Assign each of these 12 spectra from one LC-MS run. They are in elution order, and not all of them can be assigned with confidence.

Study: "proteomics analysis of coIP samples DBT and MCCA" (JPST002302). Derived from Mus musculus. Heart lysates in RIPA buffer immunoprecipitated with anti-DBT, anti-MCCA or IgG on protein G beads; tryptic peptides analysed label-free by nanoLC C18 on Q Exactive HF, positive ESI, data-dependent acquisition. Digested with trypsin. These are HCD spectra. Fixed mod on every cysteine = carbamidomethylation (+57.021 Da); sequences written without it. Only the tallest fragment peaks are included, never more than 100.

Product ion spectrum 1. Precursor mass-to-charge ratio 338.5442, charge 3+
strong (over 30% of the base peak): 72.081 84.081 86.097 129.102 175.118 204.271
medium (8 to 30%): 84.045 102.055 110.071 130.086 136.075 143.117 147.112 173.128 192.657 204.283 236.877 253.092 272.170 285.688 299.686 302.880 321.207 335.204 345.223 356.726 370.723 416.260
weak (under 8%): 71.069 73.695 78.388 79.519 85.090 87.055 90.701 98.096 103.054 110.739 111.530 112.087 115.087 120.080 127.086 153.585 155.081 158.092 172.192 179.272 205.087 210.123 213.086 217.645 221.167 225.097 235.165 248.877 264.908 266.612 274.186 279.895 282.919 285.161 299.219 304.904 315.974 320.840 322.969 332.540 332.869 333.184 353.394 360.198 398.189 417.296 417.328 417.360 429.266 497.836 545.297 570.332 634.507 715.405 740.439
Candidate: R(+14.02)KLGEAAVR
Match probability: 0.55
Next best: RK(+14.02)LGEAAVR 0.35
Protein match: Methylcrotonoyl-CoA carboxylase subunit alpha, mitochondrial (Mccc1, Q99MR8)
Organism: Mus musculus
Fragment ions (top candidate): 175.118: y1+; 274.186: y2+; 345.223: y3+; 416.260: y4+; 545.297: y5+; 715.405: y7+; 299.219: b2+; 235.165: b4++; 299.686: b5++; 335.204: b6++; 740.439: b7+; 370.723: b7++; 158.092: y1-NH3+; 332.540: p-H2O+++; 332.869: p-NH3+++; 72.081: V immonium; 84.045: E-H2O immonium; 84.081: K-NH3 immonium; 86.097: L/I immonium; 102.055: E immonium; 112.087: R-NH3 immonium

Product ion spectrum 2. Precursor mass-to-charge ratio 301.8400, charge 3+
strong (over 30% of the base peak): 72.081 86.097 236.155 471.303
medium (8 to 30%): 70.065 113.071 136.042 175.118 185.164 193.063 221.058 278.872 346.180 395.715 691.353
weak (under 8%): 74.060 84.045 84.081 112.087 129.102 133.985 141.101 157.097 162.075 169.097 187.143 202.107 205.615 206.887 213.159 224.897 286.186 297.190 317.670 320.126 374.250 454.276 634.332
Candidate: LVGM(+31.99)PAKR
Match probability: 0.90
Modified residues: dioxidation on M4
Bonds covered: 6 of 7
Protein match: Stress-70 protein, mitochondrial (Hspa9, P38647)
Organism: Mus musculus
Stretches of unproven order: A6-K7
Fragment ions: 175.118: y1+; 374.250: y3+; 471.303: y4+; 236.155: y4++; 634.332: y5+; 317.670: y5++; 691.353: y6+; 346.180: y6++; 395.715: y7++; 213.159: b2+; 286.186: y2-NH3+; 454.276: y4-NH3+; 185.164: a2+; 129.102: int VG-CO; 141.101: int PA-CO; 157.097: int VG; 169.097: int PA; 193.063: int GM(+31.99)-CO; 221.058: int GM(+31.99); 297.190: int PAK; 320.126: int VGM(+31.99); 70.065: P immonium; 72.081: V immonium; 84.081: K-NH3 immonium; 86.097: L/I immonium; 112.087: R-NH3 immonium

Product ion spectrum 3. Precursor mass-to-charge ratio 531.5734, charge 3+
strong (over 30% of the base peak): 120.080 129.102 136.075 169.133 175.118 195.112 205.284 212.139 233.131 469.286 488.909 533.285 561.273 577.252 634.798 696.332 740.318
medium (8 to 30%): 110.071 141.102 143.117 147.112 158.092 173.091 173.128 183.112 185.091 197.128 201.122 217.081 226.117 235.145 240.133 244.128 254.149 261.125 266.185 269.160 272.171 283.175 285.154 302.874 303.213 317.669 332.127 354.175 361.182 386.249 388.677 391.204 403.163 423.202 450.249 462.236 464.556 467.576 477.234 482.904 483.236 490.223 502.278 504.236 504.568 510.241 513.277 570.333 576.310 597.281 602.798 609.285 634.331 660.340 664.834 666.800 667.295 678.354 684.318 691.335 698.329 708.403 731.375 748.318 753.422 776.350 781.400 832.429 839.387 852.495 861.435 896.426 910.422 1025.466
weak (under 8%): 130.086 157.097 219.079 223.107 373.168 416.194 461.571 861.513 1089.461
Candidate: M(+15.99)LDKEDFTM(+31.99)MKR
Match probability: 0.45
Next best: M(+15.99)LDKEDFTMM(+31.99)KR 0.30
Fragment ions (top candidate): 175.118: y1+; 303.213: y2+; 597.281: y4+; 698.329: y5+; 423.202: y6++; 1089.461: y8+; 609.285: y9++; 666.800: y10++; 261.125: b2+; 748.318: b6+; 158.092: y1-NH3+; 197.128: b2-CH4SO+; 684.318: b6-CH4SO+; 233.131: a2+; 510.241: p-CH4SO+++; 120.080: F immonium

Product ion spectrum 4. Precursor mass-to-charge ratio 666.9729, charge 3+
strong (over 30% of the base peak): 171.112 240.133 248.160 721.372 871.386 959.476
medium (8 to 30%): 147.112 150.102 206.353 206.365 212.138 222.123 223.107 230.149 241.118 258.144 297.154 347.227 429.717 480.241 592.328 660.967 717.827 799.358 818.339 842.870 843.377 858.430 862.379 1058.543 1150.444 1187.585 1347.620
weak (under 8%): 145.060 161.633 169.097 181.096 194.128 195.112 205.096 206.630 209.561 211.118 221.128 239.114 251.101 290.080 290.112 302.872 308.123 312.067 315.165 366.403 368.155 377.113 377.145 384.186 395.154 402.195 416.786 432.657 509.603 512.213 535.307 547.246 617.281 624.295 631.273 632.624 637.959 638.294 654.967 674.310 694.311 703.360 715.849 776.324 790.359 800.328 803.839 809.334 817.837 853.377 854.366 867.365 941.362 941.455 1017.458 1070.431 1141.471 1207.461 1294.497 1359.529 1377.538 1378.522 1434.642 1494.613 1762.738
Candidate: GSLGGDEKQDWDPSASLSK and a sodium ion in place of a proton (+21.982 Da), position not fixed by the fragments
Match probability: 0.40
Fragment ions: 147.112: y1+; 347.227: y3+; 592.328: y6+; 617.281: y11++; 842.870: y15++; 871.386: y16++; 145.060: b2+; 258.144: b3+; 315.165: b4+; 1494.613: b14+; 862.379: y16-H2O++; 240.133: b3-H2O+; 297.154: b4-H2O+; 817.837: b16-H2O++; 230.149: a3+; 660.967: p-H2O+++; 377.145: int D(+21.98)EK-H2O; 395.154: int D(+21.98)EK; 818.339: b16-H2O++ isotope; 843.377: y15++ isotope

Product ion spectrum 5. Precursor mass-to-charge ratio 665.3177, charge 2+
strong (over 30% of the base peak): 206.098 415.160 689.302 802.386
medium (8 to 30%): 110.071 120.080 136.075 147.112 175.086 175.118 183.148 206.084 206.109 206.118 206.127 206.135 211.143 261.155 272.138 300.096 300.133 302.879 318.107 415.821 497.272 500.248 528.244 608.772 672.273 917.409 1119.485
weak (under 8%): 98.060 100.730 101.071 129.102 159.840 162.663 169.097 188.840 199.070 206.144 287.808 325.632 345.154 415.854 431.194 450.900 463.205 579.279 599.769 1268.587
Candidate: LPW(+15.99)DIPEQCR
Match probability: 0.90
Modified residues: oxidation on W3
Bonds covered: 7 of 9
Protein match: Carnitine O-palmitoyltransferase 1, muscle isoform (Cpt1b, Q924X2)
Organism: Mus musculus
Stretches of unproven order: P6-E7, Q8-C9
Fragment ions: 175.118: y1+; 463.205: y3+; 689.302: y5+; 345.154: y5++; 802.386: y6+; 917.409: y7+; 1119.485: y8+; 608.772: y9++; 211.143: b2+; 528.244: b4+; 672.273: y5-NH3+; 599.769: y9-H2O++; 183.148: a2+; 500.248: a4+; 415.160: int PW(+15.99)D; 431.194: int W(+15.99)DI; 101.071: Q immonium

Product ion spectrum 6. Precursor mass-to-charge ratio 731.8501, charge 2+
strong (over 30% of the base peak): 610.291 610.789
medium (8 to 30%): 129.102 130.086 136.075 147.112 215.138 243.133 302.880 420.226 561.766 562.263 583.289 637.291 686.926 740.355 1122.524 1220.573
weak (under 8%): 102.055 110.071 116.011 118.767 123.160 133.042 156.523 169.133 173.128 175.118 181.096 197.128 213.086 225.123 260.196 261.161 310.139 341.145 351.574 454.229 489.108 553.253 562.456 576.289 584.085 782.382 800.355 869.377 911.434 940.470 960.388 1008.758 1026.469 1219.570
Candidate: ELPPDQAQYCIK picked at isotope +1
Match probability: 0.90
Modified residues: only the fixed ones
Bonds covered: 7 of 11
Protein match: Alpha-actinin-2 (Actn2, Q9JI91)
Organism: Mus musculus
Stretches of unproven order: E1-L2, P4-Q6, A7-Q8
Fragment ions: 147.112: y1+; 260.196: y2+; 420.226: y3+; 583.289: y4+; 782.382: y6+; 1122.524: y9+; 561.766: y9++; 1219.570: y10+; 610.291: y10++; 243.133: b2+; 129.102: y1-H2O+; 130.086: y1-NH3+; 553.253: y9-NH3++; 225.123: b2-H2O+; 102.055: a1+; 215.138: a2+; 213.086: int PD; 310.139: int PPD; 341.145: int PDQ; 637.291: int PPDQAQ; 133.042: C(cam) immonium; 136.075: Y immonium; 562.263: y9++ isotope; 610.789: y10++ isotope; 1220.573: y10+ isotope

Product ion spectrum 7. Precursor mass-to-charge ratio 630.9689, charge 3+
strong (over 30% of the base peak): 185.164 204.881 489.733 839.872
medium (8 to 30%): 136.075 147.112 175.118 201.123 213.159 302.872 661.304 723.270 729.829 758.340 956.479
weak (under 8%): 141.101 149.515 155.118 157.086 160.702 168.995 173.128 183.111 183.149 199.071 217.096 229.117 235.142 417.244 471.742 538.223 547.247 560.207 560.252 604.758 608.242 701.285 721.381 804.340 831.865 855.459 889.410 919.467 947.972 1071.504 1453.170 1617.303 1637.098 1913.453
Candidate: IVYGHLDDPANQEIER, carrying a sodium ion in place of a proton (+21.982 Da) at an undetermined site
Match probability: 0.90
Protein match: Aconitate hydratase, mitochondrial (Aco2, Q99KI0)
Organism: Mus musculus
Fragment ions: 175.118: y1+; 417.244: y3+; 489.733: y8++; 547.247: y9++; 604.758: y10++; 661.304: y11++; 729.829: y12++; 758.340: y13++; 839.872: y14++; 560.252: y14+++; 889.410: y15++; 213.159: b2+; 185.164: a2+; 201.123: int LD-CO; 229.117: int LD; 136.075: Y immonium

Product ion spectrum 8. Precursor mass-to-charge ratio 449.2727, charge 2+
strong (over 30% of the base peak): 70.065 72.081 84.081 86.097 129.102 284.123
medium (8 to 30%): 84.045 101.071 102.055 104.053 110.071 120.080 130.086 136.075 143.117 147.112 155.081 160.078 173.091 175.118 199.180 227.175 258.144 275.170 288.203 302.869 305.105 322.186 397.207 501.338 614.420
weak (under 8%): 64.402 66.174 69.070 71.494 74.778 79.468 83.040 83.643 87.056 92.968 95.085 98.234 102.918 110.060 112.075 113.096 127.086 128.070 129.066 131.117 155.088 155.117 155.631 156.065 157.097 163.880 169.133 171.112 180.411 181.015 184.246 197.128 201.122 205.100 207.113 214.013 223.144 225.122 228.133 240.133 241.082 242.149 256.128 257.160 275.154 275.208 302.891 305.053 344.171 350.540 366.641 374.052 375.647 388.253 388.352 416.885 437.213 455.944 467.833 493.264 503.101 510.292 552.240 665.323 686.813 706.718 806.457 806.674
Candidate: (+26.02)-EQILLQK
Match probability: 0.90
Modified residues: an acetaldehyde adduct on the N-terminus
Bonds covered: 6 of 6
Protein match: Alpha-actinin-2 (Actn2, Q9JI91)
Organism: Mus musculus
Stretches of unproven order: none
Fragment ions: 147.112: y1+; 275.170: y2+; 388.253: y3+; 501.338: y4+; 614.420: y5+; 156.065: b1+; 284.123: b2+; 397.207: b3+; 510.292: b4+; 129.102: y1-H2O+; 130.086: y1-NH3+; 257.160: y2-H2O+; 258.144: y2-NH3+; 493.264: b4-NH3+; 128.070: a1+; 256.128: a2+; 84.045: E-H2O immonium; 84.081: K-NH3 immonium; 86.097: L/I immonium; 101.071: Q immonium; 102.055: E immonium

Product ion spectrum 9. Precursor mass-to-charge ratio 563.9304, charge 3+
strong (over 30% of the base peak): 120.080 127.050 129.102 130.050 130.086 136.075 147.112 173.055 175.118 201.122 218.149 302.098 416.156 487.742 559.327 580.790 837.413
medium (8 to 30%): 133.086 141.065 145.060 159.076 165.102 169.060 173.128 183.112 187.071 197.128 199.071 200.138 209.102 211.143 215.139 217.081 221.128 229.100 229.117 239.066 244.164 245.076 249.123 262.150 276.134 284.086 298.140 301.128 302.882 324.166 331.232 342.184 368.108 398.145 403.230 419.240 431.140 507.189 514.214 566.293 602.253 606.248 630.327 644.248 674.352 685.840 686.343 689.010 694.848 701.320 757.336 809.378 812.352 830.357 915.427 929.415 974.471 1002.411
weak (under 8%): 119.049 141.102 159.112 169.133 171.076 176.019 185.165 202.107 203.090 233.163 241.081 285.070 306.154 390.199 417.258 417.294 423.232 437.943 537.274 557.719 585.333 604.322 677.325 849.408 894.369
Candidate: Q(+0.98)GDEVSVHYDPMIAK
Match probability: 0.98
Modified residues: deamidation on Q1
Bonds covered: 12 of 14
Protein match: Methylcrotonoyl-CoA carboxylase subunit alpha, mitochondrial (Mccc1, Q99MR8)
Organism: Mus musculus
Stretches of unproven order: Q1-G2, P11-M12
Fragment ions: 147.112: y1+; 218.149: y2+; 331.232: y3+; 559.327: y5+; 674.352: y6+; 837.413: y7+; 974.471: y8+; 487.742: y8++; 537.274: y9++; 580.790: y10++; 630.327: y11++; 694.848: y12++; 187.071: b2+; 302.098: b3+; 431.140: b4+; 129.102: y1-H2O+; 130.086: y1-NH3+; 200.138: y2-H2O+; 201.122: y2-NH3+; 685.840: y12-H2O++; 169.060: b2-H2O+; 284.086: b3-H2O+; 285.070: b3-NH3+; 557.719: b10-NH3++; 606.248: b11-NH3++; 159.076: a2+; 306.154: int SVH-H2O; 324.166: int SVH; 342.184: int PMI; 416.156: int HYD; 423.232: int VSVH; 507.189: int YDPM; 136.075: Y immonium; 686.343: y12-H2O++ isotope

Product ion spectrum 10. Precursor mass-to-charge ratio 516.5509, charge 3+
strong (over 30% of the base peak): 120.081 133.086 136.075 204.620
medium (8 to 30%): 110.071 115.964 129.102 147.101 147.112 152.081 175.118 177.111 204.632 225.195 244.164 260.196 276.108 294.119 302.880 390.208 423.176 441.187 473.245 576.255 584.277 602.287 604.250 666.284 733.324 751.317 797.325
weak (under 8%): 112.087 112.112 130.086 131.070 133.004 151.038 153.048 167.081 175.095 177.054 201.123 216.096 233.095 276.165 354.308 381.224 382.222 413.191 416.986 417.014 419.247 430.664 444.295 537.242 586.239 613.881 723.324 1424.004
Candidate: (+42.01)-HNFYFMEM(+15.99)NTR
Match probability: 0.90
Modified residues: acetylation on the N-terminus and oxidation on M8
Bonds covered: 9 of 10
Protein match: Methylcrotonoyl-CoA carboxylase subunit alpha, mitochondrial (Mccc1, Q99MR8)
Organism: Mus musculus
Stretches of unproven order: H1-N2
Fragment ions: 175.118: y1+; 276.165: y2+; 390.208: y3+; 537.242: y4+; 666.284: y5+; 797.325: y6+; 294.119: b2+; 441.187: b3+; 604.250: b4+; 751.317: b5+; 473.245: y4-CH4SO+; 602.287: y5-CH4SO+; 733.324: y6-CH4SO+; 276.108: b2-H2O+; 423.176: b3-H2O+; 586.239: b4-H2O+; 152.081: a1+; 413.191: a3+; 576.255: a4+; 723.324: a5+; 216.096: int NT; 110.071: H immonium; 112.087: R-NH3 immonium; 120.081: F immonium; 136.075: Y immonium

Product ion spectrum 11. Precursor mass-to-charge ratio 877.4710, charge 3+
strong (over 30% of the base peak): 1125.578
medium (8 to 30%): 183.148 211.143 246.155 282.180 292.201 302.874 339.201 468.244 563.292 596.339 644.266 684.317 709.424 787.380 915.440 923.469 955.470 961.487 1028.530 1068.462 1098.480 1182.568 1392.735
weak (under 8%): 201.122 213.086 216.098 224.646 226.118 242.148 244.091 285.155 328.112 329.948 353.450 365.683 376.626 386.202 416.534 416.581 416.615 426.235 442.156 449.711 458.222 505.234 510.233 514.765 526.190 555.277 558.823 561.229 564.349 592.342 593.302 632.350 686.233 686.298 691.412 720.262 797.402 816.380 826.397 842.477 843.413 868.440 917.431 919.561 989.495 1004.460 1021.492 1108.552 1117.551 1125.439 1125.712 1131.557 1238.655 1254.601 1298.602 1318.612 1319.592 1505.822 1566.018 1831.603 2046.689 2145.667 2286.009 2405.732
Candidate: (+26.02)-IAAGEKIPLSQEEIPLQGHAFEAR
Match probability: 0.85
Modified residues: an acetaldehyde adduct on the N-terminus
Bonds covered: 16 of 23
Protein match: Methylcrotonoyl-CoA carboxylase subunit alpha, mitochondrial (Mccc1, Q99MR8)
Organism: Mus musculus
Stretches of unproven order: I1-A2, P8-L9, S10-E12, A20-E22, A23-R24
Fragment ions: 246.155: y2+; 593.302: y5+; 365.683: y6++; 787.380: y7+; 915.440: y8+; 458.222: y8++; 1028.530: y9+; 514.765: y9++; 1125.578: y10+; 563.292: y10++; 1238.655: y11+; 961.487: y17++; 211.143: b2+; 282.180: b3+; 339.201: b4+; 468.244: b5+; 596.339: b6+; 709.424: b7+; 919.561: b9+; 632.350: b12++; 1392.735: b13+; 1505.822: b14+; 505.234: y4-NH3+; 449.711: y8-NH3++; 1108.552: y10-NH3+; 691.412: b7-H2O+; 558.823: b11-H2O++; 183.148: a2+; 201.122: int LS; 216.098: int SQ; 242.148: int LQ; 386.202: int AGEK; 426.235: int PLSQ; 555.277: int PLSQE; 684.317: int PLSQEE

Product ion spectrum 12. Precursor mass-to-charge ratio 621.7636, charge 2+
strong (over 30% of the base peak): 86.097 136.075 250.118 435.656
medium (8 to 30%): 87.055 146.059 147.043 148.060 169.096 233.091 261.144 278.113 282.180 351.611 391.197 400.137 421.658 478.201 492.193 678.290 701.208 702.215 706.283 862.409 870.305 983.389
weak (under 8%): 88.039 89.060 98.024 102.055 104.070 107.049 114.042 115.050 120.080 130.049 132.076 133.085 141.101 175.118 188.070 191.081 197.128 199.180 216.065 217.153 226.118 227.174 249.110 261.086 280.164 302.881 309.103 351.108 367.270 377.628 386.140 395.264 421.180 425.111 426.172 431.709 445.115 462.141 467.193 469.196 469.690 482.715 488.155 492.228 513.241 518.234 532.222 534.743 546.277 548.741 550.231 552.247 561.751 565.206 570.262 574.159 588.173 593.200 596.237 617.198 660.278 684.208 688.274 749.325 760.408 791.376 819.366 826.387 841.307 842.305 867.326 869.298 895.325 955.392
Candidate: NYLEQPAILE plus an iron(III) ion in place of three protons (+52.911 Da), site not determined
Match probability: 0.75
Fragment ions: 148.060: y1+; 261.144: y2+; 278.113: b2+; 391.197: b3+; 701.208: b5+; 869.298: b7+; 130.049: y1-H2O+; 261.086: b2-NH3+; 87.055: a1+; 250.118: a2+; 841.307: a7+; 282.180: int PAI; 395.264: int PAIL; 86.097: L/I immonium; 102.055: E immonium; 136.075: Y immonium